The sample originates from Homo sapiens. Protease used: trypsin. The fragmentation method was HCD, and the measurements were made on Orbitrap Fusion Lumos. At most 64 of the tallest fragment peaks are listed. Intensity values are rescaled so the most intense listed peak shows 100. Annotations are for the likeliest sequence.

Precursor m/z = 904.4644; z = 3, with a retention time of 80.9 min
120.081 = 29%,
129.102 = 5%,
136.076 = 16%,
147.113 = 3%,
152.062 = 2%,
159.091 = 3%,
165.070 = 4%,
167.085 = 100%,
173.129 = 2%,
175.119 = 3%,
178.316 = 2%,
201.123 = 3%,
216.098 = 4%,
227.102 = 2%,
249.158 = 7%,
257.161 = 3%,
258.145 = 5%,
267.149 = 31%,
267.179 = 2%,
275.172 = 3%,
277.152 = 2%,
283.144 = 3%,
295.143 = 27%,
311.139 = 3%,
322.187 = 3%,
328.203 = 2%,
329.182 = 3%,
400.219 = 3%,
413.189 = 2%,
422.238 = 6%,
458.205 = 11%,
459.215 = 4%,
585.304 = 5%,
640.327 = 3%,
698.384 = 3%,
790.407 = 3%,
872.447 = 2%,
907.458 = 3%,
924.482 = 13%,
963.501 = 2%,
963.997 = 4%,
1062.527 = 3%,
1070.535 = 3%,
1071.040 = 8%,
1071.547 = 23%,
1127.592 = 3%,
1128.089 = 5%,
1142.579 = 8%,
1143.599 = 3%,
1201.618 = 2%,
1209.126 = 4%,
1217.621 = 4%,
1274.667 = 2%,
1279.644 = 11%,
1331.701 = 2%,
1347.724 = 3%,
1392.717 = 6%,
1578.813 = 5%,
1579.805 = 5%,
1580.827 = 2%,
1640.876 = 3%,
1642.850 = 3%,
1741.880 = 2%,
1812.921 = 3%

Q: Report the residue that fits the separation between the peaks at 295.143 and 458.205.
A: Subtraction gives 163.062, which matches the residue mass of tyrosine (Y) (163.063).

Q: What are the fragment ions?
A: y_1+ +K = 147.113 | y_2+ +Q = 275.172 | y_3+ +F = 422.238 | y_4+ +Y = 585.304 | y_5+ +L = 698.384 | y_7+ +PE = 924.482 | y_8+ +F = 1071.547 | y_9+ +A = 1142.579 | y_10+ +H = 1279.644 | y_10++ = 640.327 | y_11+ +L = 1392.717 | y_12+ +W = 1578.813 | y_13+ +Y = 1741.880 | y_14+ +A = 1812.921 | y_15++ +L = 963.501 | y_17++ +SQ = 1071.040 | y_18++ +I = 1127.592 | y_19++ +Y = 1209.126 | b_2+ +FF = 295.143 | b_3+ +Y = 458.205 | y_1-H2O+ = 129.102 | y_2-H2O+ = 257.161 | y_2-NH3+ = 258.145 | y_7-NH3+ = 907.458 | y_17-NH3++ = 1062.527 | a_2+ = 267.149 | internal-IS-CO = 173.129 | internal-IS = 201.123 | internal-SQ = 216.098 | internal-PE = 227.102 | internal-YI-CO = 249.158 | internal-YI = 277.152 | internal-FY-CO = 283.144 | internal-FY = 311.139 | internal-LHA = 322.187 | internal-ISQ = 329.182 | internal-SQLA = 400.219 | imm. F = 120.081 | imm. Y = 136.076 | imm. W = 159.091 | y_15++ isotope = 963.997 | y_18++ isotope = 1128.089 | y_12+ isotope = 1579.805

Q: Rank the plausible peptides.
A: {"FFYISQLAYWLHAFPELYFQK": 0.99}